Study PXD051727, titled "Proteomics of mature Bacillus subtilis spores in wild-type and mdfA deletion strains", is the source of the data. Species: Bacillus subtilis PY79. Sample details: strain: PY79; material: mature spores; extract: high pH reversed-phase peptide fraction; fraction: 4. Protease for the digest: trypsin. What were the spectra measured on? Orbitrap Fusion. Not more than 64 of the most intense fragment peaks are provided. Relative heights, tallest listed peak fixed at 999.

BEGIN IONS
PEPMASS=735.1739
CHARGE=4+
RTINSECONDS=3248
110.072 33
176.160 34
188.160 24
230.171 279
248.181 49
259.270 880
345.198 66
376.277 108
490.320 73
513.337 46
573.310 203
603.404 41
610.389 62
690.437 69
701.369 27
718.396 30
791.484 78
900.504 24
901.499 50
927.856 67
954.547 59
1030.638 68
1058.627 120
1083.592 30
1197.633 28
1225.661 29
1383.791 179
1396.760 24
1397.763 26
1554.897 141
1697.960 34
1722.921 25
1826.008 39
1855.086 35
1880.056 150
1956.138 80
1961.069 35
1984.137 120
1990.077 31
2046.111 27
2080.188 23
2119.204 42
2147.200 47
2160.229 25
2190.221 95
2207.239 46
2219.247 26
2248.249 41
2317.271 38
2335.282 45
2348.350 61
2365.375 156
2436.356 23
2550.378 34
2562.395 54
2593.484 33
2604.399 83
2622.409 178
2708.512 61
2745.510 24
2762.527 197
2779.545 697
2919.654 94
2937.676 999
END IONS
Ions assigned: 376.277 -> y1, 490.320 -> y2, 603.404 -> y3, 690.437 -> y4, 791.484 -> y5, 954.547 -> y6, 1083.592 -> y7, 1197.633 -> y8, 1554.897 -> y9, 1880.056 -> y12, 2365.375 -> y14, 2593.484 -> y16, 345.198 -> b1, 573.310 -> b3, 701.369 -> b4, 1058.627 -> b5, 1383.791 -> b8, 1855.086 -> b10, 1984.137 -> b11, 2147.200 -> b12, 2248.249 -> b13, 2335.282 -> b14, 2562.395 -> b16, 2348.350 -> y14-NH3, 2317.271 -> b14-H2O, 1030.638 -> a5, 1956.138 -> a11, 2119.204 -> a12, 2937.676 -> precursor, 230.171 -> cleaved tag
Sequences that fit:
  [+229.1629]-DLDQK[+229.1629]PLDK[+229.1629]NEYTSLNK[+229.1629] [99%]
Molecular formula: C119[13C]16H221N27[15N]4O40; Theoretical neutral mass: 2936.6630 Da; Mass error: +1.2 ppm; Intensity explained: 52%; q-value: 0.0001; Residues the ladder does not order: L2-D3, P6-D8